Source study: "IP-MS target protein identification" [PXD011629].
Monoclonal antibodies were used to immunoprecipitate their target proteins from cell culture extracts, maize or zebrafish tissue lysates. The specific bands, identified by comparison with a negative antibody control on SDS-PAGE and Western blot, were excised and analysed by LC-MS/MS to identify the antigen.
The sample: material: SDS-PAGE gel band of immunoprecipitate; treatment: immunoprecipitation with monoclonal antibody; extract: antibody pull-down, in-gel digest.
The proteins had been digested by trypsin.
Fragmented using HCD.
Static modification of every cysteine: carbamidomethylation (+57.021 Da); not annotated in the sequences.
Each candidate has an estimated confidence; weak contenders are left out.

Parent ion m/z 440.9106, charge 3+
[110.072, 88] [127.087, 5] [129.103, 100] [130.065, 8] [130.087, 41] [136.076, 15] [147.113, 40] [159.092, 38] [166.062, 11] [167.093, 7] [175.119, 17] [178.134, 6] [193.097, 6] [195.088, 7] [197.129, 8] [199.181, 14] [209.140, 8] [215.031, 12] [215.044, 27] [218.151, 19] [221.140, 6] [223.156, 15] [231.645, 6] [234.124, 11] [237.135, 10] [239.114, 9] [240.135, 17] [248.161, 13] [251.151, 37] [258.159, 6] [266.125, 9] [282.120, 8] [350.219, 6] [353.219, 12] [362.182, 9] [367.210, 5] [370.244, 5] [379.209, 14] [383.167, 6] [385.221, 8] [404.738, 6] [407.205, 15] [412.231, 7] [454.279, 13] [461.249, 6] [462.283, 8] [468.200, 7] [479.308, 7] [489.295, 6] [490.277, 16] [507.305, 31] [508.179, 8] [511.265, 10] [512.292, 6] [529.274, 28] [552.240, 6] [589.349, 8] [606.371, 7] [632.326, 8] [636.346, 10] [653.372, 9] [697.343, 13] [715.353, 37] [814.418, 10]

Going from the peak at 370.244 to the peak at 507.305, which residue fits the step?
Measured gap 137.061 versus residue mass 137.059: a match to histidine (H).

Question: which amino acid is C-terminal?
Lysine (K).

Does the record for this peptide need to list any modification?
No reportable modification.

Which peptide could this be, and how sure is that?
* KQIHVWSGHTK, probability 99%

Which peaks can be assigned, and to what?
y1 = 147.11, y2 = 248.16, y3 = 385.22, y5 = 529.27, y6 = 715.35, y7 = 814.42, b3 = 370.24, b4 = 507.31, b5 = 606.37, y1-18 = 129.10, y1-17 = 130.09, y3-18 = 367.21, y5-18 = 511.27, y6-18 = 697.34, b2-17 = 240.14, b3-17 = 353.22, b4-18 = 489.30, b4-17 = 490.28, b5-17 = 589.35, a4 = 479.31, int GH-28 = 167.09, int GH = 195.09, int HV-28 = 209.14, int IH-28 = 223.16, int HV = 237.14, int HT = 239.11, int IH = 251.15, int SGH = 282.12, int IHV = 350.22, int QIH = 379.21, int SGHT = 383.17, int WSGH = 468.20, imm. H = 110.07, imm. W = 159.09

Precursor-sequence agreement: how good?
theoretical_mz=440.9106; error=+0.1 ppm.

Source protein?
Pre-mRNA-processing factor 17 (CDC40, O60508, Homo sapiens), residues 279 to 289.

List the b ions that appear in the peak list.
b3, b4 and b5.

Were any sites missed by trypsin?
No cut occurred after K1, so the count is 1.